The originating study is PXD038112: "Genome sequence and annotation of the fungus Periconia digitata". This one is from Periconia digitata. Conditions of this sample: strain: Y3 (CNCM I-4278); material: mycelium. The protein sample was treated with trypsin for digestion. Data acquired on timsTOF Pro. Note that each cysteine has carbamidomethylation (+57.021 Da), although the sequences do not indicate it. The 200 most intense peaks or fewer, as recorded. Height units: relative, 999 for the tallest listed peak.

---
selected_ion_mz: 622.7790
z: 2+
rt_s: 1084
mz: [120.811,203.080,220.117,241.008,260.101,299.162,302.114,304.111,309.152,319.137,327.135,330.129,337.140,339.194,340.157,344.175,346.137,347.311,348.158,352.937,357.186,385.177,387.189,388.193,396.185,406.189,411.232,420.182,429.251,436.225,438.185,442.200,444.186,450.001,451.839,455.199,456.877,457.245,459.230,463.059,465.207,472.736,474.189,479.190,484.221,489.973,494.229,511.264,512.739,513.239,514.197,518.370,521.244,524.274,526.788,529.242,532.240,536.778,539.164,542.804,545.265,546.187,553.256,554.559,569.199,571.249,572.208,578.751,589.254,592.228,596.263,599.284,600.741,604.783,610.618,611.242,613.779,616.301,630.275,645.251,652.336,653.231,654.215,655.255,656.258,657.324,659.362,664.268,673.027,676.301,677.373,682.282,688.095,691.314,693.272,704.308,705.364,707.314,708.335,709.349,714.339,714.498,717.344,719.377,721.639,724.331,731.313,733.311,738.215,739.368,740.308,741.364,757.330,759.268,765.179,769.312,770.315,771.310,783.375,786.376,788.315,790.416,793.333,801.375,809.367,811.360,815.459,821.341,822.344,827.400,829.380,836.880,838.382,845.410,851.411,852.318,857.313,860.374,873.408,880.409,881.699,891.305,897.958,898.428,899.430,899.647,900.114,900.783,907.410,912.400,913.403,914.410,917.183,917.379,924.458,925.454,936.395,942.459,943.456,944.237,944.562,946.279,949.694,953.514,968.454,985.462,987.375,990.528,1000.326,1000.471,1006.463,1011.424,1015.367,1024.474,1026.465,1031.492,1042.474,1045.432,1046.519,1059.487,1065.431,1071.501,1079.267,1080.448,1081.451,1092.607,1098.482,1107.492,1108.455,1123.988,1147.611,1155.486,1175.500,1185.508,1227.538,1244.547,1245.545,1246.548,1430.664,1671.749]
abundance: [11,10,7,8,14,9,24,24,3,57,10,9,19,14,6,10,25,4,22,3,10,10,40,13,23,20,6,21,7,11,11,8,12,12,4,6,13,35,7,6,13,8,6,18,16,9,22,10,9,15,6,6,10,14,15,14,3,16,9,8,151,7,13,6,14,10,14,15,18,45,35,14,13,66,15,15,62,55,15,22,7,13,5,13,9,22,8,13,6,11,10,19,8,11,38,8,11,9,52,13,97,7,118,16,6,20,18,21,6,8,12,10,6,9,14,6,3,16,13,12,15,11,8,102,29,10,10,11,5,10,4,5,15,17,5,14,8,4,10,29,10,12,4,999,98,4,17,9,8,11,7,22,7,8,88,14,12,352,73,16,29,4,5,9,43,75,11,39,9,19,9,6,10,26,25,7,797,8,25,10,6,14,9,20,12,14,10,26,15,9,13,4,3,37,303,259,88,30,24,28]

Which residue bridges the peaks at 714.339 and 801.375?
Measured gap 87.036 versus residue mass 87.032: a match to serine (S).

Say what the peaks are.
y3 at 457.245, y5 at 657.324, y6 at 714.339, y7 at 801.375, y8 at 898.428, y9 at 985.462, y10 at 1042.474, b3 at 260.101, b5 at 444.186, b9 at 788.315, y7-H2O at 783.375, y8-H2O at 880.409, y9-NH3 at 968.454, y9-H2O(2+) at 484.221, y10-H2O at 1024.474, y10-H2O(2+) at 512.739, y10-NH3(2+) at 513.239, y11-NH3(2+) at 578.751, b10-H2O at 917.379, b11-H2O at 1080.448, prec-H2O(2+) at 613.779, y8+i at 899.430, b11-H2O+i at 1081.451

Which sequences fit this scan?
- AMGSPSGAEFYK	0.99

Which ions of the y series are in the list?
y3, y5, y6, y7, y8, y9 and y10.

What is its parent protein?
Non-heme halogenase (PDIGIT_LOCUS13718, A0A9W4UPH7), residues 265 to 276.